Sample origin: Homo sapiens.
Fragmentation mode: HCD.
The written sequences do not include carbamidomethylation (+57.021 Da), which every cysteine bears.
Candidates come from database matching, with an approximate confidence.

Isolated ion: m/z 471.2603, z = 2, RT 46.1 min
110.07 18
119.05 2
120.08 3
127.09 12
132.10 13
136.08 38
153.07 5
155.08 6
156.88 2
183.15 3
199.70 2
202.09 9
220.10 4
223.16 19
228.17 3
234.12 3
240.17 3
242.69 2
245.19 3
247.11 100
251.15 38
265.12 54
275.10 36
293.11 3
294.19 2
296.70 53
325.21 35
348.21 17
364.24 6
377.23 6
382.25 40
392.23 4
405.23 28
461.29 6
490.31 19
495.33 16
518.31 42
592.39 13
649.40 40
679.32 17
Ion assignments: 265.12 -> a2, 296.70 -> y5 2+, 382.25 -> y3, 649.40 -> y6, 251.15 -> int. IH, 136.08 -> Imm-Y, 275.10 -> b2-H2O, 325.21 -> y6 2+, 405.23 -> int. GPIH, 223.16 -> int. IH-CO, 110.07 -> Imm-H, 348.21 -> int. PIH, 679.32 -> b6-H2O, 495.33 -> y4, 592.39 -> y5, 132.10 -> y1, 127.09 -> int. GP-CO, 364.24 -> y3-H2O, 461.29 -> int. PIHI, 155.08 -> int. GP, 293.11 -> b2, 245.19 -> y2
Sequences that fit:
#1 EYGPIHIL - 99%
Precursor mass error: +4.5 ppm
Matched intensity: 71%